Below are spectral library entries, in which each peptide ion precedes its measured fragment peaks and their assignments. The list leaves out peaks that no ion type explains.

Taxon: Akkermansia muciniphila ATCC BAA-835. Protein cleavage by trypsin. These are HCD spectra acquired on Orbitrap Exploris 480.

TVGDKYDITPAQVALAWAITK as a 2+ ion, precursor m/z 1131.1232
-----
#1 101.07=10 <imm. Q>
#2 129.10=35 <y(1)-H2O>
#3 173.13=11 <a(2)>
#4 185.13=10 <int. AL>
#5 248.16=18 <y(2)>
#6 361.24=16 <y(3)>
#7 373.17=9 <b(4)>
#8 432.28=19 <y(4)>
#9 501.27=14 <b(5)>
#10 618.36=25 <y(5)>
#11 646.32=14 <b(6)-H2O>
#12 664.33=29 <b(6)>
#13 689.40=19 <y(6)>
#14 730.37=19 <b(14)++>
#15 779.36=31 <b(7)>
#16 802.49=10 <y(7)>
#17 864.44=10 <a(8)>
#18 873.52=14 <y(8)>
#19 892.44=71 <b(8)>
#20 945.03=13 <y(17)++>
#21 972.57=10 <y(9)>
#22 975.48=15 <b(9)-H2O>
#23 993.49=52 <b(9)>
#24 1031.05=19 <y(19)++>
#25 1122.11=20 <p-H2O++>
#26 1122.60=32 <p-NH3++>
#27 1268.74=100 <y(12)>
#28 1369.78=54 <y(13)>
#29 1482.88=16 <y(14)>
#30 1597.89=21 <y(15)>
#31 1760.97=16 <y(16)>
-----
Est. probability: 0.90

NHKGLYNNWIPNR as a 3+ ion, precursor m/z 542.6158
-----
#1 110.07=23 <imm. H>
#2 136.08=16 <imm. Y>
#3 159.09=23 <imm. W>
#4 175.12=16 <y(1)>
#5 193.61=6 <y(3)++>
#6 235.08=6 <b(2)-NH3>
#7 252.11=11 <b(2)>
#8 369.19=9 <y(3)-NH3>
#9 386.21=100 <y(3)>
#10 499.30=42 <y(4)>
#11 555.76=8 <b(9)-NH3++>
#12 685.38=21 <y(5)>
#13 827.42=5 <b(7)>
#14 924.43=8 <b(8)-NH3>
#15 941.46=9 <b(8)>
-----
Est. probability: 0.99